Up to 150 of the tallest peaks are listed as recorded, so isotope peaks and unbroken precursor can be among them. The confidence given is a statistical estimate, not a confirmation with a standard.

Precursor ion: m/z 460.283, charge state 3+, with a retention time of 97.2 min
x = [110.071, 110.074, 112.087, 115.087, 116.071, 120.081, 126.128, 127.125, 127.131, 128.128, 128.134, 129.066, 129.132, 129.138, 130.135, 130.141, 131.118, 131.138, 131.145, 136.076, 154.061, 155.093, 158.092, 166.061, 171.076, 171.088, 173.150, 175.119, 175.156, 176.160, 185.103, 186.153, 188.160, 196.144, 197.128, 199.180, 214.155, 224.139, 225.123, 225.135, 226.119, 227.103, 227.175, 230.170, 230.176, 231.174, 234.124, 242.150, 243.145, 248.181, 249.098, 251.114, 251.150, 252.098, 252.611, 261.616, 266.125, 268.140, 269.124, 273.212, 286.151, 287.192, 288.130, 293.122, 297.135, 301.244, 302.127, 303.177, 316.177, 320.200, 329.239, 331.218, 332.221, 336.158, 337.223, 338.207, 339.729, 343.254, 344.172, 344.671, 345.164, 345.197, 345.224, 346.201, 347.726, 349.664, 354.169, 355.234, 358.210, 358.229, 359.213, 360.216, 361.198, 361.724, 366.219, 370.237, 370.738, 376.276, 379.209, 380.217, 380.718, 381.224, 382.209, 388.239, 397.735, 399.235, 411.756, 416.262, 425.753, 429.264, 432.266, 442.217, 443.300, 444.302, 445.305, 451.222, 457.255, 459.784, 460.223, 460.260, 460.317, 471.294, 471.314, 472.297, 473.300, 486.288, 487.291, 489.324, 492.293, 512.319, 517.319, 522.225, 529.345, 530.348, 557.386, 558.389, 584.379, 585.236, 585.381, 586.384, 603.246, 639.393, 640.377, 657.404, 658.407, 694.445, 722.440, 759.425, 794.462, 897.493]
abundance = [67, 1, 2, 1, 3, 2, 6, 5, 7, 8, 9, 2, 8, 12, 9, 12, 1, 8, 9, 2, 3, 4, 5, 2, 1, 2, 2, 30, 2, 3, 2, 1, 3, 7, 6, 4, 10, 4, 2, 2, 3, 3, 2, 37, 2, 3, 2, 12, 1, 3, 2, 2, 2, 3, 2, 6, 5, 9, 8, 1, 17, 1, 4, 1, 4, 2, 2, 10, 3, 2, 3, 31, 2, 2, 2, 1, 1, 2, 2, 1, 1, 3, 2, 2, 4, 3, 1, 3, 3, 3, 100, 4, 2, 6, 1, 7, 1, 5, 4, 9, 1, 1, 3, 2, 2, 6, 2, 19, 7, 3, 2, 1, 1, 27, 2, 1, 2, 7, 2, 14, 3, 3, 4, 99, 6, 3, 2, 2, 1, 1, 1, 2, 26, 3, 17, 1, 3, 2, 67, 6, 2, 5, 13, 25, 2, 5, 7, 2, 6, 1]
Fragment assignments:
- H immonium, 110.071
- R-NH3 immonium, 112.087
- reporter, 126.128
- reporter, 127.125
- reporter, 127.131
- reporter, 128.128
- reporter, 128.134
- reporter, 129.132
- reporter, 129.138
- reporter, 130.135
- reporter, 130.141
- reporter, 131.138
- reporter, 131.145
- y1-NH3, 158.092
- y1, 175.119
- internal-LL-CO, 199.180
- internal-QI-CO, 214.155
- internal-LL, 227.175
- whole tag, 230.170
- whole tag 13C, 231.174
- internal-QI, 242.150
- internal-LH, 251.150
- internal-HQ, 266.125
- y2-NH3, 286.151
- y2, 303.177
- a1, 331.218
- a1 13C, 332.221
- internal-QII, 355.234
- b1, 359.213
- b1 13C, 360.216
- b4++, 361.724
- internal-LHQ, 379.209
- y6++, 397.735
- y3-NH3, 399.235
- y3, 416.262
- b5++, 425.753
- a2, 444.302
- a2 13C, 445.305
- b2, 472.297
- b2 13C, 473.300
- internal-LLHQ, 492.293
- y4-NH3, 512.319
- y4, 529.345
- y4 13C, 530.348
- a3, 557.386
- a3 13C, 558.389
- b3, 585.381
- b3 13C, 586.384
- y5-NH3, 640.377
- y5, 657.404
- y5 13C, 658.407
- a4, 694.445
- b4, 722.440
- y6, 794.462
Top hit: (tmt)-ELLHQIIQR (almost certain)
Elemental formula: C59[13C]4H108N17[15N]O16; Calculated mass: 1377.8295 Da; Matched intensity: 75%; Bond coverage: 8 of 8; Taxon: Sus scrofa; Measured neutral mass: 1377.827 Da; Order not shown by the fragments: none

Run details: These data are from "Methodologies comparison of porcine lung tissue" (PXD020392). Species: Sus scrofa domesticus. Sample details: material: lung tissue; tmt mix: control and hydrogen sulfide inhalation lung samples; fraction: fraction 4. Enzymatic digestion was performed using trypsin. The instrument in this experiment was Orbitrap Fusion Lumos; ions were fragmented by HCD.